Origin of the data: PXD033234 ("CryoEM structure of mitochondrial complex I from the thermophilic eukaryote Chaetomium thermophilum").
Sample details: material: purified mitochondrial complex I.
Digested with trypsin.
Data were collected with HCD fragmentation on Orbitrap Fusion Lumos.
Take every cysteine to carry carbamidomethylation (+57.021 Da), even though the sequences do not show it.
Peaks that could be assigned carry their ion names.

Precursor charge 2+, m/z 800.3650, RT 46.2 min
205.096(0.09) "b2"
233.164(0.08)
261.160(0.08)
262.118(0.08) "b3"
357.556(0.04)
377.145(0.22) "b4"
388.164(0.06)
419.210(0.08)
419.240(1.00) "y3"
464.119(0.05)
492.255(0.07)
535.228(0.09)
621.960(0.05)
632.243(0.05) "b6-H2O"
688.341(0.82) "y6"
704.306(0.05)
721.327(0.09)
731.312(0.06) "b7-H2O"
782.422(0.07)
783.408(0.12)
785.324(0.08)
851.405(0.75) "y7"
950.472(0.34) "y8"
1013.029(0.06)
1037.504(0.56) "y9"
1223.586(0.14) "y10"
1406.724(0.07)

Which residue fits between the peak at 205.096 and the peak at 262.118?
The peaks are 57.022 apart, matching glycine (G) with residue mass 57.021.

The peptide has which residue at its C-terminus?
R = arginine.

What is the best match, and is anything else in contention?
{"FGGDWSVYPGDPFR": "99%"}

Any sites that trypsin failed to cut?
There are none.

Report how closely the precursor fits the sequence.
Theoretical m/z = 800.3650, thus error = 0.0 ppm.

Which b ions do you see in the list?
b2, b3 and b4.

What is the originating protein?
tRNA-splicing endonuclease subunit Sen34 (CTHT_0033920, G0S624, Chaetomium thermophilum), residues 225 to 238.